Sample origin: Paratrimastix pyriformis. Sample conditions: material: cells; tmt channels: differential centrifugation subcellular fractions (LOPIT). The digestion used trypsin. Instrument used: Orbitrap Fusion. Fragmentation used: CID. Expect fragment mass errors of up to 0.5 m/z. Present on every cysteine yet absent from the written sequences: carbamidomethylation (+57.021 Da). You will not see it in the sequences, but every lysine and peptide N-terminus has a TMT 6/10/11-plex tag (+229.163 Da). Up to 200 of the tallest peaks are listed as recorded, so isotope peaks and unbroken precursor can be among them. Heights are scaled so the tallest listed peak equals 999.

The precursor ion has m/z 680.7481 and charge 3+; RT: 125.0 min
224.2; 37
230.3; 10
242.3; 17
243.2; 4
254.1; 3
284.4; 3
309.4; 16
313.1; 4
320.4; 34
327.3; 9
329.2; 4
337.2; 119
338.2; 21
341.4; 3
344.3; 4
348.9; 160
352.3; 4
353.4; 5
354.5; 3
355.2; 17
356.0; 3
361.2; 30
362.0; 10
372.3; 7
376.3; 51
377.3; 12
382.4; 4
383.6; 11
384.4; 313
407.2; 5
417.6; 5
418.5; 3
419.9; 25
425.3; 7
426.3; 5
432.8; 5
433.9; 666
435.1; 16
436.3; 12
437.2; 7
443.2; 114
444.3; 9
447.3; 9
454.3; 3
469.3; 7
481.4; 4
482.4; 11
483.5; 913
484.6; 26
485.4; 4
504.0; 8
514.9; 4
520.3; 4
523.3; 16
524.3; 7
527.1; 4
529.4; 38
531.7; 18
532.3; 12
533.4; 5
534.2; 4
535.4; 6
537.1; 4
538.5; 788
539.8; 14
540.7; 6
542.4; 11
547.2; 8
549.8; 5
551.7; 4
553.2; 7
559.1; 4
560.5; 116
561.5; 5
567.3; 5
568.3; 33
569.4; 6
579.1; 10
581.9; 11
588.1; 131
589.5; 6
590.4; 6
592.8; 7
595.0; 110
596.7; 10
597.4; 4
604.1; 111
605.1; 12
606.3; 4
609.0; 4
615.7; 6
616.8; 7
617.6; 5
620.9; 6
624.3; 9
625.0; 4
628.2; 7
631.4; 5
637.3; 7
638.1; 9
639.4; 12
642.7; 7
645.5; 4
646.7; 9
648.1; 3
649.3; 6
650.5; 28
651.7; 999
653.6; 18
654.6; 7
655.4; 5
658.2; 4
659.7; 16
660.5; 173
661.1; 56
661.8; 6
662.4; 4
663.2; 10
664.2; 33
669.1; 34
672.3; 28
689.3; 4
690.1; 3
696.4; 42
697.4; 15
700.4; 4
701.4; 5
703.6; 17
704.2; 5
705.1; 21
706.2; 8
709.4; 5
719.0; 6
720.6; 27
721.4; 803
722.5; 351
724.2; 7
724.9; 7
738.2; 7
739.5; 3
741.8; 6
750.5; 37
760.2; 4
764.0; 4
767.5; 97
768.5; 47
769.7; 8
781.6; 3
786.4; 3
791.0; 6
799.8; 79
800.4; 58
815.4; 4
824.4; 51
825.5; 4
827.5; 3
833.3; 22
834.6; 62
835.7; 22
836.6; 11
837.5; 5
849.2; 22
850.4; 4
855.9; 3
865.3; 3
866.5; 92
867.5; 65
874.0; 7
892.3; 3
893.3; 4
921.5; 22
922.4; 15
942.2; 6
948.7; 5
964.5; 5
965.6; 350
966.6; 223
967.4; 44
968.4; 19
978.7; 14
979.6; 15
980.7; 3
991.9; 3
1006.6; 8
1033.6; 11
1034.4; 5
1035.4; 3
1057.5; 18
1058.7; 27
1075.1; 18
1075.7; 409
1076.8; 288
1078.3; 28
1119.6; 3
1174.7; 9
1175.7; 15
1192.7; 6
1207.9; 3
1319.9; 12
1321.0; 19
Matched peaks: y1+ +K 376.3 | y4+ +PTF 721.4 | y4++ 361.2 | y5+ +L 834.6 | y6+ +S 921.5 | y8+ +PG 1075.7 | y8++ 538.5 | y9++ +V 588.1 | b4+ 568.3 | b6+ +AG 696.4 | b6++ 348.9 | b7+ +A 767.5 | b7++ 384.4 | b8+ +V 866.5 | b8++ 433.9 | b9+ +V 965.6 | b9++ 483.5 | b11++ +PG 560.5 | b12++ +S 604.1 | b13++ +L 660.5 | y8-NH3+ 1058.7 | y8-H2O++ 529.4 | b12-H2O++ 595.0 | b13-H2O++ 651.7 | y1+ isotope 377.3 | b4+ isotope 569.4 | b6+ isotope 697.4 | y4+ isotope 722.5 | b7+ isotope 768.5 | y5+ isotope 835.7 | b8+ isotope 867.5 | y6+ isotope 922.4 | b9+ isotope 966.6 | y8+ isotope 1076.8
Best match: AAPVAGAVVPGSLPTFK (confident, 99%)
Mods: only the fixed ones
Monoisotopic mass: 2039.2185 Da
Bonds covered: 9 of 16
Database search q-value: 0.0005
Protein's organism: Paratrimastix pyriformis
Peptide ends: one end was not made by the enzyme
Order not fixed by the main ion series: A1-V4, A5-G6, P10-G11, P14-F16